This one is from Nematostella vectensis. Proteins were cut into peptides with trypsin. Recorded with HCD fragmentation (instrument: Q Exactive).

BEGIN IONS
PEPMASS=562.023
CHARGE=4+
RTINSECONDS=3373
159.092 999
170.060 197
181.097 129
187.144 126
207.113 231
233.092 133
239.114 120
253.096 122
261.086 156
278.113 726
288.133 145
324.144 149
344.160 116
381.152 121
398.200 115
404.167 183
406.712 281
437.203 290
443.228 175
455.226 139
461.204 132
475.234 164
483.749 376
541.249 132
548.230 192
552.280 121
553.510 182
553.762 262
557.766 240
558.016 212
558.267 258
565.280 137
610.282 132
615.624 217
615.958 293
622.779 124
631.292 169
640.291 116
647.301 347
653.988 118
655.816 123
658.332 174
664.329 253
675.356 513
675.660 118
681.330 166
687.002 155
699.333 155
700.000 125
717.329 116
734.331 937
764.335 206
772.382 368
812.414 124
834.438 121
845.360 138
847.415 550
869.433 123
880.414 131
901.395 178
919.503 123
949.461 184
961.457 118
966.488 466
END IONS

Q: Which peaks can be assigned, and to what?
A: 675.356 [y6] | 812.414 [y7 +H] | 406.712 [y7 2+] | 869.433 [y8 +G] | 966.488 [y9 +P] | 483.749 [y9 2+] | 565.280 [y10 2+ +Y] | 664.329 [y12 2+ +PT] | 443.228 [y12 3+] | 615.624 [y16 3+] | 687.002 [y18 3+ +TI] | 288.133 [b2 +WT] | 640.291 [b10 2+] | 717.329 [b12 2+ +PG] | 681.330 [b17 3+] | 658.332 [y6-NH3] | 398.200 [y7-NH3 2+] | 949.461 [y9-NH3] | 475.234 [y9-NH3 2+] | 655.816 [y12-NH3 2+] | 764.335 [b6-NH3] | 901.395 [b7-NH3] | 631.292 [b10-H2O 2+] | 557.766 [parent-NH3 4+] | 381.152 [internal-HQD] | 159.092 [Imm-W] | 558.016 [parent-NH3 4+ isotope] | 558.267 [parent-NH3 4+ 2nd isotope] | 615.958 [y16 3+ isotope]

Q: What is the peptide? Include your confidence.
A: WTIHQDHPTYPGHARPFAN
Est. probability: 0.99
Other contenders: nothing close

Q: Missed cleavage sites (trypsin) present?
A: No missed sites.